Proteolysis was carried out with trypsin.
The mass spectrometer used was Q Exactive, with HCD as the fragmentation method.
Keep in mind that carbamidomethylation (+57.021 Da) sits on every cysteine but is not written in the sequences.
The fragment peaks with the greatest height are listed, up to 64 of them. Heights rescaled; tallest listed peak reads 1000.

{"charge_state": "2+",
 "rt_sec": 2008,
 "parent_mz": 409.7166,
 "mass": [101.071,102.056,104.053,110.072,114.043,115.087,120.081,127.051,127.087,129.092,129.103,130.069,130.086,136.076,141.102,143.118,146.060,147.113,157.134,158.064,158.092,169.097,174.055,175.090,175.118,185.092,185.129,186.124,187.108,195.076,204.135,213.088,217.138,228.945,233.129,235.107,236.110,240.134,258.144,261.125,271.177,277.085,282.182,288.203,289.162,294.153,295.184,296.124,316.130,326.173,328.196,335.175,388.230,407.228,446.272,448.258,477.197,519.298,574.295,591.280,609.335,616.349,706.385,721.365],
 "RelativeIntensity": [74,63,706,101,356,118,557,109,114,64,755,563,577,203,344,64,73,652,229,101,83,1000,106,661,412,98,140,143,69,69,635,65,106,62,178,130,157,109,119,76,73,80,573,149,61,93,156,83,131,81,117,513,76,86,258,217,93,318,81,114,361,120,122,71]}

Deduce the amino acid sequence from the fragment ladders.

Precursor record: m/z 409.7166 | charge 2+ | neutral mass 817.419 Da.

For the y series, read from the C-terminus and start from water plus a proton (19.018):
y1 147.113: +128.095 = K
y2 204.135: +57.022 = G
y3 335.175: +131.040 = M
y4 448.258: +113.083 = L/I
y5 519.298: +71.040 = A
y6 616.349: +97.051 = P
Mass difference, last y ion to MH+: 202.08 = perhaps A + M, or D + S, or T + T (order unknown)

These singly charged ions give only part of the sequence: <gap 202.08>PALMGK. Any L could be I.

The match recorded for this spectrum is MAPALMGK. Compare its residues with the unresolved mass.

The gap of 202.08 is MA, calculated 202.078.
Its calculated mass is 817.419 Da, and the precursor gives 817.419.

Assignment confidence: 99%
Annotation: 129.103 is y1-H2O, 104.053 is immonium M, 175.090 is a2, 147.113 is y1, 204.135 is y2, 130.086 is y1-NH3, 282.182 is int PAL, 335.175 is y3, 519.298 is y5, 448.258 is y4, 186.124 is y2-H2O, 616.349 is y6, 240.134 is int APA, 187.108 is y2-NH3